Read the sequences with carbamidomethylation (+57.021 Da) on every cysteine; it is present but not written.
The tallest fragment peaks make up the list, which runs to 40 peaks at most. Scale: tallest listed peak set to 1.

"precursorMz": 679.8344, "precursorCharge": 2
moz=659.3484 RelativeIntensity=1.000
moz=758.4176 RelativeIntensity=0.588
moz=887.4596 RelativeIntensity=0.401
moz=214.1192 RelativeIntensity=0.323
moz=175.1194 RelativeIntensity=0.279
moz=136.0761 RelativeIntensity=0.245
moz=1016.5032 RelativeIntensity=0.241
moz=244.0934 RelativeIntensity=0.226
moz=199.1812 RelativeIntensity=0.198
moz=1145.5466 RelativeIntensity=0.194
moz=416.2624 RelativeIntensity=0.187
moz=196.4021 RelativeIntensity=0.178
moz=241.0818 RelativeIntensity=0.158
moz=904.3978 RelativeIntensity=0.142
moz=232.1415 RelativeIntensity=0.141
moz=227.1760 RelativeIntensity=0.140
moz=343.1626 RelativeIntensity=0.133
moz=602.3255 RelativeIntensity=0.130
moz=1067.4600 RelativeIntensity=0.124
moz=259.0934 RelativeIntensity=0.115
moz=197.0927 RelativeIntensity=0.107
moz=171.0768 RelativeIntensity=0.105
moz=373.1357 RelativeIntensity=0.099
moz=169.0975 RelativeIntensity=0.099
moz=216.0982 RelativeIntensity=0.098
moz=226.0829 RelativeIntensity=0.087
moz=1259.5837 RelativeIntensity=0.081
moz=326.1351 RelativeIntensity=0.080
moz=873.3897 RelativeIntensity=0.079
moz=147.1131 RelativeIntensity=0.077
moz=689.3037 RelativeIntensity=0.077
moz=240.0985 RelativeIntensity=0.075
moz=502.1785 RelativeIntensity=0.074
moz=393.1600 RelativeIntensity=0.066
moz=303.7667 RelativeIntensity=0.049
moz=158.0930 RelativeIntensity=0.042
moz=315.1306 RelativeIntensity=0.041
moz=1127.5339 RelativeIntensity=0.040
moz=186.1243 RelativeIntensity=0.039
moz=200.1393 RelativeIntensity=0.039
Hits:
1) VNEEEVGGEALGR, probability 99%
Mods: none | Elemental formula: C55H91N17O23 | Calculated monoisotopic mass: 1357.6474 Da | Precursor error: +5.1 ppm | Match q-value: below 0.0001 | From protein: Hemoglobin subunit beta (HBB, P02062) | Species: Equus caballus | Precursor neutral mass: 1357.654 Da
Marked peaks:
moz=659.3484 RelativeIntensity=1.000 annotation=y7
moz=758.4176 RelativeIntensity=0.588 annotation=y8
moz=887.4596 RelativeIntensity=0.401 annotation=y9
moz=214.1192 RelativeIntensity=0.323 annotation=b2
moz=175.1194 RelativeIntensity=0.279 annotation=y1
moz=136.0761 RelativeIntensity=0.245 annotation=?
moz=1016.5032 RelativeIntensity=0.241 annotation=y10
moz=244.0934 RelativeIntensity=0.226 annotation=internal NE
moz=199.1812 RelativeIntensity=0.198 annotation=?
moz=1145.5466 RelativeIntensity=0.194 annotation=y11
moz=416.2624 RelativeIntensity=0.187 annotation=y4
moz=196.4021 RelativeIntensity=0.178 annotation=?
moz=241.0818 RelativeIntensity=0.158 annotation=internal EE-H2O
moz=904.3978 RelativeIntensity=0.142 annotation=?
moz=232.1415 RelativeIntensity=0.141 annotation=y2
moz=227.1760 RelativeIntensity=0.140 annotation=?
moz=343.1626 RelativeIntensity=0.133 annotation=b3
moz=602.3255 RelativeIntensity=0.130 annotation=y6
moz=1067.4600 RelativeIntensity=0.124 annotation=?
moz=259.0934 RelativeIntensity=0.115 annotation=internal EE
moz=197.0927 RelativeIntensity=0.107 annotation=b2-NH3
moz=171.0768 RelativeIntensity=0.105 annotation=?
moz=373.1357 RelativeIntensity=0.099 annotation=internal NEE
moz=169.0975 RelativeIntensity=0.099 annotation=?
moz=216.0982 RelativeIntensity=0.098 annotation=internal NE-CO
moz=226.0829 RelativeIntensity=0.087 annotation=internal NE-H2O
moz=1259.5837 RelativeIntensity=0.081 annotation=y12
moz=326.1351 RelativeIntensity=0.080 annotation=b3-NH3
moz=873.3897 RelativeIntensity=0.079 annotation=?
moz=147.1131 RelativeIntensity=0.077 annotation=?
moz=689.3037 RelativeIntensity=0.077 annotation=?
moz=240.0985 RelativeIntensity=0.075 annotation=?
moz=502.1785 RelativeIntensity=0.074 annotation=internal NEEE
moz=393.1600 RelativeIntensity=0.066 annotation=?
moz=303.7667 RelativeIntensity=0.049 annotation=?
moz=158.0930 RelativeIntensity=0.042 annotation=y1-NH3
moz=315.1306 RelativeIntensity=0.041 annotation=internal GGEA
moz=1127.5339 RelativeIntensity=0.040 annotation=b11
moz=186.1243 RelativeIntensity=0.039 annotation=a2
moz=200.1393 RelativeIntensity=0.039 annotation=?

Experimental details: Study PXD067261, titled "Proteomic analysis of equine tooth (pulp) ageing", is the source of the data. Organism: Equus caballus. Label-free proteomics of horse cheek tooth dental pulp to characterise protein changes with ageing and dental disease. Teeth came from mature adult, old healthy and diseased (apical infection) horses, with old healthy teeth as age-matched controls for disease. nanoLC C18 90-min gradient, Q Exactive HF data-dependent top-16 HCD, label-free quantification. Sample details: material: dental pulp of cheek tooth; extract: guanidine hydrochloride extract. Enzyme used for proteolysis: trypsin. Measured on Q Exactive HF.